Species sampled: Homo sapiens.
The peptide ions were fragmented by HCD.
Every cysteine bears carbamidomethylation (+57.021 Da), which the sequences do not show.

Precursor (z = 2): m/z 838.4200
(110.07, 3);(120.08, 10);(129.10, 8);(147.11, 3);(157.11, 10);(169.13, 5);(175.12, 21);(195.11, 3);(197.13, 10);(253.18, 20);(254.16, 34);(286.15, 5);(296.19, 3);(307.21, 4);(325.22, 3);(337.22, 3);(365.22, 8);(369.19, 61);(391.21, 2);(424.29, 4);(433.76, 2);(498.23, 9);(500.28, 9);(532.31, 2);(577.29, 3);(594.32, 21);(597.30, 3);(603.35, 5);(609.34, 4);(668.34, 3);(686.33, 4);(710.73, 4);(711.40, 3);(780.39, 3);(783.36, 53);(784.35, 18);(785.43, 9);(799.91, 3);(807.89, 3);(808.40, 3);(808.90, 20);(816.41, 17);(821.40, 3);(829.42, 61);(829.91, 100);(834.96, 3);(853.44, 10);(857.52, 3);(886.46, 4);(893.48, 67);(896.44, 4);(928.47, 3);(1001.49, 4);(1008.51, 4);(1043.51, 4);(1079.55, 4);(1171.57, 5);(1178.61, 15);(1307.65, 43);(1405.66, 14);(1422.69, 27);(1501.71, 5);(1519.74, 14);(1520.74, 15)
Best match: RPDEVADLFQTTQR
Match confidence: high
Calculated mass: 1674.8325 Da; Protein: Bis(5'-adenosyl)-triphosphatase (FHIT, P49789); Observed mass: 1674.825 Da; Residues whose order the peaks leave open: T11-Q13
Peak annotations: 120.08 [immonium F] | 157.11 [y1-H2O] | 175.12 [y1] | 254.16 [b2] | 286.15 [y2-NH3] | 369.19 [b3] | 498.23 [b4] | 577.29 [b10-H2O 2+] | 597.30 [b5] | 668.34 [b6] | 780.39 [y6] | 783.36 [b7] | 829.42 [prec-H2O 2+] | 829.91 [prec-NH3 2+] | 893.48 [y7] | 896.44 [b8] | 1008.51 [y8] | 1043.51 [b9] | 1079.55 [y9] | 1171.57 [b10] | 1178.61 [y10] | 1307.65 [y11] | 1405.66 [y12-NH3] | 1422.69 [y12] | 1501.71 [b13] | 1519.74 [y13] | 1520.74 [y13 13C]